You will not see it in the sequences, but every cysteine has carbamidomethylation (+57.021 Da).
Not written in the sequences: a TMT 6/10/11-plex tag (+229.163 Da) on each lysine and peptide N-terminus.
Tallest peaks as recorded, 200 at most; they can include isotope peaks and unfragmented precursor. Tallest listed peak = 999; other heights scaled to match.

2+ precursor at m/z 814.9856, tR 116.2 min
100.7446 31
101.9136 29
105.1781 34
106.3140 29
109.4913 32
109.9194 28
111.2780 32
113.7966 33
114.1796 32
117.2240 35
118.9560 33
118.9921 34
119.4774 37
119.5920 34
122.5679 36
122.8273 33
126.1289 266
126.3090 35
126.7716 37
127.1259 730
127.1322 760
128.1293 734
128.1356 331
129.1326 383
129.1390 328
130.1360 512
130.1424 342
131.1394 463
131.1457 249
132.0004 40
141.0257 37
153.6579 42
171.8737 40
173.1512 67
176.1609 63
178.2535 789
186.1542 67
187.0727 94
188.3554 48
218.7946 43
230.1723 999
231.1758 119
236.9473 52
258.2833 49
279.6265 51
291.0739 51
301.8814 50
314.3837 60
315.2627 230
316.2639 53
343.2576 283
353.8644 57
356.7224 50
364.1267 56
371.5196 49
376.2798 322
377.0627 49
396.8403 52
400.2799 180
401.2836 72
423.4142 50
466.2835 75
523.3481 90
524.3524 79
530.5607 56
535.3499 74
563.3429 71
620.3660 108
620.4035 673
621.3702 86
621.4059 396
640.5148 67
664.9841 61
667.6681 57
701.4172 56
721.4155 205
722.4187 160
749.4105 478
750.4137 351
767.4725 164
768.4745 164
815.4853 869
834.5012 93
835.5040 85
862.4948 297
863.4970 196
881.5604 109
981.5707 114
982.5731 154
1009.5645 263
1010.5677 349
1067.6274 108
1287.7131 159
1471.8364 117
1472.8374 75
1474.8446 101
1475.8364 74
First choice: LGYGELFPFK (99%)
Mods: only the fixed ones; Molecular formula: C75[13C]8H123N13[15N]2O18; Precursor error: +11.5 ppm; Taxon: Desulfitobacterium hafniense; Precursor neutral mass: 1627.957 Da; Order not fixed by the main ion series: none
Interpreted peaks:
m/z 230.1723: intact tag
m/z 127.1322: tag reporter
m/z 128.1293: tag reporter
m/z 127.1259: tag reporter
m/z 620.4035: y3
m/z 130.1360: tag reporter
m/z 749.4105: b5
m/z 131.1394: tag reporter
m/z 621.4059: y3 13C
m/z 129.1326: tag reporter
m/z 750.4137: b5 13C
m/z 130.1424: tag reporter
m/z 128.1356: tag reporter
m/z 129.1390: tag reporter
m/z 376.2798: y1
m/z 862.4948: b6
m/z 343.2576: b1
m/z 126.1289: tag reporter
m/z 1009.5645: b7
m/z 131.1457: tag reporter
m/z 315.2627: a1
m/z 721.4155: a5
m/z 863.4970: b6 13C
m/z 400.2799: b2
m/z 767.4725: y4
m/z 722.4187: a5 13C
m/z 231.1758: intact tag 13C
m/z 981.5707: a7
m/z 620.3660: b4
m/z 834.5012: a6
m/z 523.3481: y2
m/z 621.3702: b4 13C
m/z 835.5040: a6 13C
m/z 535.3499: a3
m/z 401.2836: b2 13C
m/z 563.3429: b3
m/z 316.2639: a1 13C

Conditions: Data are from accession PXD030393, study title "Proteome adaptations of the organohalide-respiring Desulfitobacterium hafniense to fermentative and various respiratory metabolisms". Organism(s): Desulfitobacterium hafniense DCB-2. Experimental condition: strain: DCB-2; material: cells; extract: OFF-Gel peptide fraction; fraction: 05. Protease used: trypsin. Spectra were acquired by HCD fragmentation; the instrument was Orbitrap Fusion Lumos.